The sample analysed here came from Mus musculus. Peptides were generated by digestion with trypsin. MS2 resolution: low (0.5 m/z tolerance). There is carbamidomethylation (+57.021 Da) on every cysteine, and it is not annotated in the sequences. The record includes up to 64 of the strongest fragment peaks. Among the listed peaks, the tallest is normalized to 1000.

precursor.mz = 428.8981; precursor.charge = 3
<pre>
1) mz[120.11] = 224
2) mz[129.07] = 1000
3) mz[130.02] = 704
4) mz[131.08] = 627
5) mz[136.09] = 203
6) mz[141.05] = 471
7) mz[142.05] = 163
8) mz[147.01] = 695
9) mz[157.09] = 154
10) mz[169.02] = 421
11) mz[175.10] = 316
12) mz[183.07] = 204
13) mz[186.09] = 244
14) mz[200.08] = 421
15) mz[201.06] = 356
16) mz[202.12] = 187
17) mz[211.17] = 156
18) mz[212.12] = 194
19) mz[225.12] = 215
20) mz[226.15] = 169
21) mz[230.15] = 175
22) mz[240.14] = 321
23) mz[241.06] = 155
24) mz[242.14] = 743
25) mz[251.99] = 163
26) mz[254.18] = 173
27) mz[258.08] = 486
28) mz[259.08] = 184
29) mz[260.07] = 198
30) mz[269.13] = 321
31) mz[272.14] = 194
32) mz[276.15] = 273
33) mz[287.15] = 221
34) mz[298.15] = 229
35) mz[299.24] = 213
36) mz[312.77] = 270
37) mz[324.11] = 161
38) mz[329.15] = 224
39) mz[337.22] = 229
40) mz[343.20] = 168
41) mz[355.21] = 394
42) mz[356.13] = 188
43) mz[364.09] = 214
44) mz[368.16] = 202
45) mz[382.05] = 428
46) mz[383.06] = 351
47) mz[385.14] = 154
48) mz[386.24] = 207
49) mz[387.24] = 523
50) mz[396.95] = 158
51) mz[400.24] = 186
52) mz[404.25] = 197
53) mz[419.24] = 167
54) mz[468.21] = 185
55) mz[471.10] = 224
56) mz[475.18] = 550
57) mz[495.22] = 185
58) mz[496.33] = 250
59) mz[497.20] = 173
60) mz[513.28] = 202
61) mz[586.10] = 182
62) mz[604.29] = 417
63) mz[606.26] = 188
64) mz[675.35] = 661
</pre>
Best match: LQGTLPAEAQEK
Conf.: 0.99
Formula: C55H93N15O20; Calculated monoisotopic mass: 1283.6721 Da; Precursor mass error: +0.3 ppm; Matched intensity: 28%; Cleavages seen: 9 of 11; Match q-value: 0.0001; From protein: Complement C5 (C5, P06684); Species: Mus musculus; Precursor neutral mass: 1283.672 Da
What each peak is: 129.07 is y1-H2O; 242.14 is b2; 147.01 is y1; 675.35 is y6; 475.18 is y4; 604.29 is y5; 276.15 is y2; 225.12 is b2-NH3; 386.24 is y3-H2O; 513.28 is b5; 404.25 is y3; 400.24 is b4